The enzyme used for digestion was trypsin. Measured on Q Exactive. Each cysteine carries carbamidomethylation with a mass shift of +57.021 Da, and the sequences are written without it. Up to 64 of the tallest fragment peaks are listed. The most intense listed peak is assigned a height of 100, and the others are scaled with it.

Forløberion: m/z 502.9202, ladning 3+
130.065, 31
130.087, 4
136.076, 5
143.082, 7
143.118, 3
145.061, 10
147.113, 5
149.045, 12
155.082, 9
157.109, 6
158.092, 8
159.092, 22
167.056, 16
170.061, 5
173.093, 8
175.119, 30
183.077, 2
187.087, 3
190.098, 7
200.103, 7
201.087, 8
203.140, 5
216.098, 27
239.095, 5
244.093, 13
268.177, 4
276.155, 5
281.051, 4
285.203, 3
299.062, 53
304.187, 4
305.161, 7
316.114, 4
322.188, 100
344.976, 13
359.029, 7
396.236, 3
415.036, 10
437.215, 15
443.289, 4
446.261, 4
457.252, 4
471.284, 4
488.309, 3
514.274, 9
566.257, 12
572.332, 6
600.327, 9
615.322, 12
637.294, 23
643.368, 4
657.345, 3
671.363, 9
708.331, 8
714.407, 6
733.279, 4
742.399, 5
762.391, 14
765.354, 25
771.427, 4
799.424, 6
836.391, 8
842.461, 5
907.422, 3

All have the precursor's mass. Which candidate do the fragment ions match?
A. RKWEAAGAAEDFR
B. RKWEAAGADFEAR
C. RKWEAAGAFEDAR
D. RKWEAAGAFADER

Result: A, RKWEAAGAAEDFR.

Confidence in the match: high, 99%
Peaks accounted for: int. AA = 143.082 | y1-H2O = 157.109 | y1-NH3 = 158.092 | imm. W = 159.092 | int. EA-CO = 173.093 | y1 = 175.119 | int. EA-H2O = 183.077 | int. AAG = 200.103 | int. EA = 201.087 | b2-NH3 = 268.177 | b2 = 285.203 | y2-NH3 = 305.161 | int. AED = 316.114 | y2 = 322.188 | y3 = 437.215 | a3 = 443.289 | b3 = 471.284 | y4 = 566.257 | a4 = 572.332 | b4 = 600.327 | y5 = 637.294 | a5 = 643.368 | b5 = 671.363 | y6 = 708.331 | a6 = 714.407 | b6 = 742.399 | y7 = 765.354 | a7 = 771.427 | b7 = 799.424 | y8 = 836.391 | y9 = 907.422